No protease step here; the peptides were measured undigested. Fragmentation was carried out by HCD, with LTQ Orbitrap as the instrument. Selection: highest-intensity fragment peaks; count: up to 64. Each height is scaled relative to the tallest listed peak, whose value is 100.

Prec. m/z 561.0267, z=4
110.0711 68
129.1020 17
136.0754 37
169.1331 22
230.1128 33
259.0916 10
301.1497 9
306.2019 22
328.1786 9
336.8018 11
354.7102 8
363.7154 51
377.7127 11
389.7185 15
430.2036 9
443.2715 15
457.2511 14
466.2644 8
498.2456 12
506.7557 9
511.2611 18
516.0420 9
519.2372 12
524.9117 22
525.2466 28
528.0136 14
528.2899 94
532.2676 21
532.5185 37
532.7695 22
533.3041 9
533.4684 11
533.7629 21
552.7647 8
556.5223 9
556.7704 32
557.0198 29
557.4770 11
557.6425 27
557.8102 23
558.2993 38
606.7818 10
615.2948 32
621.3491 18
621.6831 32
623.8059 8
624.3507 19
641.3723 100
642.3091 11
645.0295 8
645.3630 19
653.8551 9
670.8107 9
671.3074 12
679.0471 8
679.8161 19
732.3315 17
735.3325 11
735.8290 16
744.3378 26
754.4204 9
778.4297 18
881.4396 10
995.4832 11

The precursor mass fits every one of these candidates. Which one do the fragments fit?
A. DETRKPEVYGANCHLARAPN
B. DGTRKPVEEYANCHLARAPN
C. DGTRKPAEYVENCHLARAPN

B, i.e. DGTRKPVEEYANCHLARAPN.

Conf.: 0.99
Peak annotations: 110.0711 imm. H, 136.0754 imm. Y, 230.1128 y2, 259.0916 internal EE, 301.1497 y3, 328.1786 b6++, 377.7127 b7++, 389.7185 y7++, 430.2036 b4, 443.2715 internal GTRK, 457.2511 y4, 498.2456 y9++, 506.7557 b9++, 511.2611 y5-NH3, 525.2466 y10-NH3++, 528.2899 y5, 532.2676 y19++++, 532.5185 y19++++ M+1, 532.7695 y19++++ M+2, 533.7629 y10++, 556.5223 precursor-H2O++++, 556.7704 precursor-NH3++++, 557.0198 precursor-NH3++++ M+1, 558.2993 b5, 606.7818 y11-NH3++, 615.2948 y11++, 623.8059 b11++, 624.3507 y6-NH3, 641.3723 y6, 670.8107 y12-H2O++, 671.3074 y12-NH3++, 679.8161 y12++, 732.3315 b13++, 735.3325 y13-H2O++, 735.8290 y13-NH3++, 744.3378 y13++, 754.4204 b7, 778.4297 y7, 881.4396 y8, 995.4832 y9